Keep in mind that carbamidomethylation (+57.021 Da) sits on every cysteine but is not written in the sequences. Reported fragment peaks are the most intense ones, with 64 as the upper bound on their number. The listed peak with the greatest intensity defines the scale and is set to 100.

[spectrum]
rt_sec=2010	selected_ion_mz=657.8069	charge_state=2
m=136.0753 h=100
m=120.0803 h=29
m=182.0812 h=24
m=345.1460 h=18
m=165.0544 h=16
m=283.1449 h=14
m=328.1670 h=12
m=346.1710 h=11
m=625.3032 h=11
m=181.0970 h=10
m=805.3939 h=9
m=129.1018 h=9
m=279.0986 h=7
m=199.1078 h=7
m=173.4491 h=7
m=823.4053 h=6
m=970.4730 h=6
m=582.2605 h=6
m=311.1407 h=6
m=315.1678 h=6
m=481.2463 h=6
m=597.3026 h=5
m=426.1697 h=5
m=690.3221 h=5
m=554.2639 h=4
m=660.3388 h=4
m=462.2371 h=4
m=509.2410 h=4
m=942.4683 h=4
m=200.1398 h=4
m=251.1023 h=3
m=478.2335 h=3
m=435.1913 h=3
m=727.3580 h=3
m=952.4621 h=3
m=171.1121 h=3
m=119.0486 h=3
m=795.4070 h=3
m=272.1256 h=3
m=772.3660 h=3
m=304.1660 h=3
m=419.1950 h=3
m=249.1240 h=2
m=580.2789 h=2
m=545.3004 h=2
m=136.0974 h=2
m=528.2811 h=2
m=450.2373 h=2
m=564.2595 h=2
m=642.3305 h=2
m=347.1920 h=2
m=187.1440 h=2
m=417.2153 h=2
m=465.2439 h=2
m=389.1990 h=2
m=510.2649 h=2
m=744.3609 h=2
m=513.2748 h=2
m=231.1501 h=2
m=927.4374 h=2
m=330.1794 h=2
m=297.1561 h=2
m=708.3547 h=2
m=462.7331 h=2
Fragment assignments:
182.0812  y1 +Y
345.1460  y2 +Y
690.3221  y5 +PTF
200.1398  b2 +AK
315.1678  b3 +D
478.2335  b4 +Y
625.3032  b5 +F
823.4053  b7 +PT
970.4730  b8 +F
297.1561  b3-18
805.3939  b7-18
952.4621  b8-18
450.2373  a4
597.3026  a5
795.4070  a7
171.1121  int(PT-28)
181.0970  int(PT-18)
199.1078  int(PT)
249.1240  int(TF)
251.1023  int(DY-28)
279.0986  int(DY)
283.1449  int(YF-28)
311.1407  int(YF)
426.1697  int(DYF)
509.2410  int(YFPT)
554.2639  int(KDYF)
120.0803  immonium F
136.0753  immonium Y
Proposed sequence: AKDYFPTFYY - confident, 99%
Chemical formula: C67H83N11O17; Calculated mass: 1313.5968 Da; Mass error: +1.8 ppm; Backbone bonds with an ion: 7 of 9; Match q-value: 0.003; Source protein: 2-hydroxyglutaryl-CoA dehydratase D-component (hgdB, D5RC19); Protein positions: 65-74; Organism: Fusobacterium nucleatum

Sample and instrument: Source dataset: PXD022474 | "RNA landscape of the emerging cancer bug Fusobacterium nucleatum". The origin of the sample is Fusobacterium nucleatum subsp. nucleatum ATCC 23726. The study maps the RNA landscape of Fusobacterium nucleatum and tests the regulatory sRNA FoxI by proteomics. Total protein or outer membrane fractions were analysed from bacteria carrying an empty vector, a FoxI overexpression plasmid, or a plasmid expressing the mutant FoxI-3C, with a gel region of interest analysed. Sample conditions: strain: ATCC 23726. The proteins were cleaved with trypsin. Mass spectrometer: Orbitrap Fusion. Fragmentation method: HCD.